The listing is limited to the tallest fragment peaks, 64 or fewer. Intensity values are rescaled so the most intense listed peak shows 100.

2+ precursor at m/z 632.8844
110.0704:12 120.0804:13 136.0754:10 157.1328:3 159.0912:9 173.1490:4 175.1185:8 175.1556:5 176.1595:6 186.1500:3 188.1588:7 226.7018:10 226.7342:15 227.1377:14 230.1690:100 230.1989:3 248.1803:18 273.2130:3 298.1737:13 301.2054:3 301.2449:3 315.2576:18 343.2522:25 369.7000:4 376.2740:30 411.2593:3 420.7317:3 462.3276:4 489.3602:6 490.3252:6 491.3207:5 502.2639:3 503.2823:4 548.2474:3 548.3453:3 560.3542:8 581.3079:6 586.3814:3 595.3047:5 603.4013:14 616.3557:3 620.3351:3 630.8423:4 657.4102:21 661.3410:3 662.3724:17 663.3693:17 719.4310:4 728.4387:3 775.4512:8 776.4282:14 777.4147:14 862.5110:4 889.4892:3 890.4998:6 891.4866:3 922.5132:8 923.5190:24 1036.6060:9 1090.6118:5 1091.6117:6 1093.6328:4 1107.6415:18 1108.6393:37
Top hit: [TMT6plex]-LFGDNLK[TMT6plex] (99%)
Molecular formula: C53[13C]8H99N11[15N]2O15; Calculated mass: 1263.7593 Da; Precursor mass error: -4.0 ppm; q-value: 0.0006; Order not fixed by the main ion series: G3-D4
Assignments: {"120.0804": "immonium F", "230.1690": "cleaved tag", "315.2576": "a1", "343.2522": "b1", "376.2740": "y1", "462.3276": "a2", "489.3602": "y2", "490.3252": "b2", "586.3814": "y3-NH3", "603.4013": "y3", "662.3724": "b4", "775.4512": "y5", "776.4282": "b5", "889.4892": "b6", "922.5132": "y6"}

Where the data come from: The material is from Arabidopsis thaliana. The sample: material: whole seedlings. Cleaved with trypsin. The mass spectrometer used was Q Exactive, with HCD as the fragmentation method.